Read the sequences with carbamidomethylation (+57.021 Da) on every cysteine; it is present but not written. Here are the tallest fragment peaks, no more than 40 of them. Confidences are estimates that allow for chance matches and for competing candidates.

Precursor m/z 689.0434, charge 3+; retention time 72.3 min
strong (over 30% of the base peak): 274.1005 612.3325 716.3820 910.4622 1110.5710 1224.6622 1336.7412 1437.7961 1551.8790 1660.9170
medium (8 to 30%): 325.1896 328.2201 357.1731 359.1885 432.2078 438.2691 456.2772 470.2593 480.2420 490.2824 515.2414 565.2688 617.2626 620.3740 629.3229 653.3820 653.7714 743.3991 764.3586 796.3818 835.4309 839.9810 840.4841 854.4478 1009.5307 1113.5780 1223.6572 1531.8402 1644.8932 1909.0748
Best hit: SADIQLTLITVGHPETELK
How sure: 99%
Modifications: none
Elemental formula: C91H153N23O31
Theoretical neutral mass: 2064.1103 Da
Error: -0.9 ppm
Intensity explained: 64%
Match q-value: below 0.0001
Peak identities: 274.1005 [b3] | 328.2201 [internal LTL] | 357.1731 [internal DIQ] | 456.2772 [internal IQLT] | 470.2593 [internal DIQL] | 490.2824 [y4] | 515.2414 [b5] | 612.3325 [y11++] | 716.3820 [y6] | 835.4309 [y7-H2O] | 839.9810 [y15++] | 840.4841 [y15++ M+1] | 910.4622 [y8] | 1009.5307 [y9] | 1110.5710 [y10] | 1223.6572 [y11] | 1336.7412 [y12] | 1437.7961 [y13] | 1660.9170 [y15-H2O]

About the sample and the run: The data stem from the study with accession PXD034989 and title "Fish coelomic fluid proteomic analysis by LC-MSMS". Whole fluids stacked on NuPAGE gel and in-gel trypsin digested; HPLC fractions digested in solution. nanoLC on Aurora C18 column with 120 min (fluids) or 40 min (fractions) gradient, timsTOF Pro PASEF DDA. Digestion of the proteins employed trypsin. Spectra from timsTOF Pro.